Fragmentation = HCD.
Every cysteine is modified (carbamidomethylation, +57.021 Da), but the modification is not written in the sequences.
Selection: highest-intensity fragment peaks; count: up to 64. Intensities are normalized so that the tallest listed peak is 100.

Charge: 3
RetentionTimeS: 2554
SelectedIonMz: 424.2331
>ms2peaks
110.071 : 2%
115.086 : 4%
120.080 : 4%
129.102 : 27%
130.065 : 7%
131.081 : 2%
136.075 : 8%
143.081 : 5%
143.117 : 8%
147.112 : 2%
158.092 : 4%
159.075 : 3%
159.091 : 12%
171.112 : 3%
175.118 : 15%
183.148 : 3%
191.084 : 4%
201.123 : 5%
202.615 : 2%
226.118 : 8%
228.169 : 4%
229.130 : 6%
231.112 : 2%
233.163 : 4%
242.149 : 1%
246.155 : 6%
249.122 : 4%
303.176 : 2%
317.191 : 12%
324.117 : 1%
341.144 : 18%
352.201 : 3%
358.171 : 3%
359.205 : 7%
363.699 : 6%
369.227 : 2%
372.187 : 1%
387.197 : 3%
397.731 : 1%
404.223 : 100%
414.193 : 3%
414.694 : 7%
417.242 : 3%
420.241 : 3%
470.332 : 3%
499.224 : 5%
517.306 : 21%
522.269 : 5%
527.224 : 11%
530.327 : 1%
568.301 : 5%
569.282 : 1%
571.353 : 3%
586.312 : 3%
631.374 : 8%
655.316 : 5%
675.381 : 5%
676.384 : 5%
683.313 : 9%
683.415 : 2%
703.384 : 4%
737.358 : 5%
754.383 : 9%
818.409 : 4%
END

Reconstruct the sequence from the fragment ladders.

Since the precursor at m/z 424.2331 has charge 3+, its neutral mass is 1269.677 Da.

In the y series, reading runs from the C-terminus and begins at water plus a proton (19.018):
y1 175.118: +156.100 = R
y2 246.155: +71.037 = A
y3 317.191: +71.036 = A
y4 404.223: +87.032 = S
y5 517.306: +113.083 = L/I
y6 703.384: +186.078 = W
y7 818.409: +115.025 = D
What is left from the last y ion to MH+: 452.28 = an open gap

In the b series, reading runs from the N-terminus and begins at a proton (1.007):
b2 228.169: +227.162 = a mass that would fit K + V
b 568.301: +340.132 = an open gap
b 754.383: +186.082 = W

Across the two ladders, b 228.169 to the complement of y 818.409: 225.11 = a mass that would fit P + Q

Sequence with mass gaps: <gap 227.162><gap 225.11>DWLSAAR. Any L could be I.

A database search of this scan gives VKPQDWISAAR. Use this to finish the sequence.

VK weighs 227.163, for the gap of 227.162.
PQ weighs 225.111, for the gap of 225.11.
Its calculated mass is 1269.683 Da, and the precursor gives 1269.677.

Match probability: 99%
Peak labels: 115.086: AA-28 internal, 131.081: SA-28 internal, 143.081: AA internal, 158.092: y1-17, 159.075: SA internal, 159.091: imm. W, 175.118: y1, 201.123: IS internal, 202.615: y4^2, 226.118: PQ internal, 228.169: b2, 229.130: y2-17, 246.155: y2, 317.191: y3, 341.144: PQD internal, 387.197: y4-17, 404.223: y4, 517.306: y5, 522.269: y9^2, 527.224: PQDW internal, 568.301: b5, 586.312: y10^2, 703.384: y6, 737.358: b6-17, 754.383: b6, 818.409: y7